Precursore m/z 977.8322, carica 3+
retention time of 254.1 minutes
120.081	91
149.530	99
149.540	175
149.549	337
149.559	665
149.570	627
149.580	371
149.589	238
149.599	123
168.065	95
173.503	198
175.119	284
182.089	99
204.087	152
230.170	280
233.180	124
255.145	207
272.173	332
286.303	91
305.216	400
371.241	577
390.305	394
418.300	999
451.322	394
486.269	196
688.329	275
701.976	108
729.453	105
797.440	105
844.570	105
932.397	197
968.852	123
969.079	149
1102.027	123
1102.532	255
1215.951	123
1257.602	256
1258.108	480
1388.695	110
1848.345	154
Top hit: [+304.2071]-LPVDSVFNK[+304.2071]FEDEDSDDVPR, probability 90%
Mods: a TMTpro tag on the N-terminus and a TMTpro tag on K9
Mass error: -1.6 ppm
Explained intensity: 51%
Protein match: RNA-binding protein 25 (Rbm25, B2RY56)
Protein positions: 684-703
Taxon: Mus musculus
Labelled peaks:
imm(F)	120.08
y1	175.12
y2-NH3	255.15
y2	272.17
whole tag	305.22
y3	371.24
a1	390.31
b1	418.30
y4	486.27
y6	688.33
b4	729.45
y8	932.40
y16²⁺	1102.03
y16²⁺ iso1	1102.53
y19²⁺	1257.60
y19²⁺ iso1	1258.11

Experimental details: Origin (species): Mus musculus. The peptides result from digestion with trypsin. Data were collected with HCD fragmentation on Orbitrap Fusion.